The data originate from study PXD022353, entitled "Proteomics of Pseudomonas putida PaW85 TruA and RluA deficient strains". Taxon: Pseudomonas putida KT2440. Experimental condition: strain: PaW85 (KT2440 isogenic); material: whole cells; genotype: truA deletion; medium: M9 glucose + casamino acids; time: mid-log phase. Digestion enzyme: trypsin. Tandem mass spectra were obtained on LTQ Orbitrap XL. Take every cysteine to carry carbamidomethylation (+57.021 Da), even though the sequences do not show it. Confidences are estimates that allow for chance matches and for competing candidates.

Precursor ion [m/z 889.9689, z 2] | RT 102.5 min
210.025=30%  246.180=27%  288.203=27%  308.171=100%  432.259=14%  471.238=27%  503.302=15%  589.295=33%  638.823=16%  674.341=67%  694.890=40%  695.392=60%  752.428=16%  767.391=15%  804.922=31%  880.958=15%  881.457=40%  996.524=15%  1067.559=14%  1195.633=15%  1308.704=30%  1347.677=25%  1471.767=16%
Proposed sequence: VAHYLQAHEQVAWVK - 99%
Modifications: none; Elemental formula: C83H123N23O21; Monoisotopic mass: 1777.9264 Da; Backbone bonds with an ion: 10 of 14; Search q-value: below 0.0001; Protein: O-acetylhomoserine (Thiol)-lyase (PP_2528, Q88JW9); Position in protein: 301-315; Species: Pseudomonas putida; Observed mass: 1777.923 Da; Stretches of unproven order: V1-A2, H8-Q10, V14-K15
Fragment ions: b3+ = 308.171, b12++ = 674.341, precursor-NH3++ = 881.457, b10++ = 589.295, y13++ = 804.922, y11+ = 1308.704, b4+ = 471.238, y2+ = 246.180, b12+ = 1347.677, y12+ = 1471.767, b11++ = 638.823, b13++ = 767.391, y10+ = 1195.633, y4+ = 503.302, precursor-H2O++ = 880.958, y8+ = 996.524, y9+ = 1067.559, y3+ = 432.259